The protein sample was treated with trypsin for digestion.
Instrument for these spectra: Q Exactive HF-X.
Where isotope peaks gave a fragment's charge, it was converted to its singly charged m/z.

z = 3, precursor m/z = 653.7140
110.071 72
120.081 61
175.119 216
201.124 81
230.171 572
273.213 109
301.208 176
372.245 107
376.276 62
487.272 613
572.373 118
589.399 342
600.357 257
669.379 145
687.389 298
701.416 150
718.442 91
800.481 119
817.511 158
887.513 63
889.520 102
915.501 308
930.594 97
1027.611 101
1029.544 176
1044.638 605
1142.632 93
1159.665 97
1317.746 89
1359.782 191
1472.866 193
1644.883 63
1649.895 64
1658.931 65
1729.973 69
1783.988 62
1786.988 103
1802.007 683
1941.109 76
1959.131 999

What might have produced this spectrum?
(+229.16)-AADISLDNLVEGK(+229.16)R, 99%

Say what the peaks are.
175.119: y1; 589.399: y3; 718.442: y4; 817.511: y5; 930.594: y6; 1044.638: y7; 1159.665: y8; 1359.782: y10; 1472.866: y11; 1658.931: y13; 301.208: b1; 372.245: b2; 487.272: b3; 600.357: b4; 687.389: b5; 915.501: b7; 1029.544: b8; 1142.632: b9; 572.373: y3-NH3; 701.416: y4-NH3; 1027.611: y7-NH3; 669.379: b5-H2O; 273.213: a1; 1959.131: p; 201.124: internal-IS; 230.171: intact tag

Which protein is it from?
TP53-binding protein 1 (TP53BP1, Q12888), residues 1614 to 1627.

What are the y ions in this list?
y1, y3, y4, y5, y6, y7, y8, y10, y11 and y13.

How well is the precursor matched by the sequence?
From the calculated m/z, 653.7140, an error of 0.0 ppm follows.

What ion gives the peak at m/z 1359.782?
m/z 1359.782 corresponds to y10, i.e. the last 10 residues (SLDNLVEGKR), charge 1+.